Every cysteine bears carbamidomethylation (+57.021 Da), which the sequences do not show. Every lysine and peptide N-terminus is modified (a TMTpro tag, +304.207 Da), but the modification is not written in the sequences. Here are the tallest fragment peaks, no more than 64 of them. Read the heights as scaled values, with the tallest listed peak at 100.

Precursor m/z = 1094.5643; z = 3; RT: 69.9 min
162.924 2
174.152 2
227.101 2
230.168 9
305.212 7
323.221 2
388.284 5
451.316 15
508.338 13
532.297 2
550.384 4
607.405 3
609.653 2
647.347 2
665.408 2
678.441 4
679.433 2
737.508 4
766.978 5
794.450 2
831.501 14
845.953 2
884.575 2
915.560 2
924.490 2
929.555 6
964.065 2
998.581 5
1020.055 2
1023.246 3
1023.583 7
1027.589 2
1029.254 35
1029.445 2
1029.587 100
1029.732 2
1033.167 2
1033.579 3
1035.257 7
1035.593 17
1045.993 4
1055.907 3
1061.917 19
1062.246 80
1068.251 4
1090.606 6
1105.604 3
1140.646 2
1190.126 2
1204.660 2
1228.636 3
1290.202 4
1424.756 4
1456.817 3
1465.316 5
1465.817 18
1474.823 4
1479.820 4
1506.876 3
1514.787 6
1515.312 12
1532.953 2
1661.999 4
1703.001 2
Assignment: KFSKEEPVS[+79.9663]S[+79.9663]GPEEAVGK
Match probability: 0.99
Not ruled out: none found
Modified residues: phosphorylation on S9 and phosphorylation on S10
Chemical formula: C115[13C]28H235N25[15N]8O48P2
Monoisotopic mass: 3280.7140 Da
Precursor mass error: -13.1 ppm
Explained intensity: 22%
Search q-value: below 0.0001
Labelled peaks:
tag ion 305.212
y1 451.316
y2 508.338
y3 607.405
y4 678.441
b1 737.508
b5 2+ 766.978
b6 2+ 831.501
b2 884.575
b8 2+ 929.555
b9-H3PO4 2+ 964.065
y7 1033.579
p-H3PO4 3+ 1061.917
y8 1090.606
b5 1532.953
b6 1661.999

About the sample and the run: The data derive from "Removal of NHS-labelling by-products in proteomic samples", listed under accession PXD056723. The study's record names Homo sapiens and Bos taurus. Sample details: strain: Expi293; material: cell line tryptic peptides; treatment: pooled quench conditions; extract: phosphopeptide enriched (Zr IMAC); pooled channels: Tris, hydroxylamine, methylamine quench. Proteolysis: trypsin. Peptides were fragmented with HCD and the spectra were recorded on Orbitrap Ascend.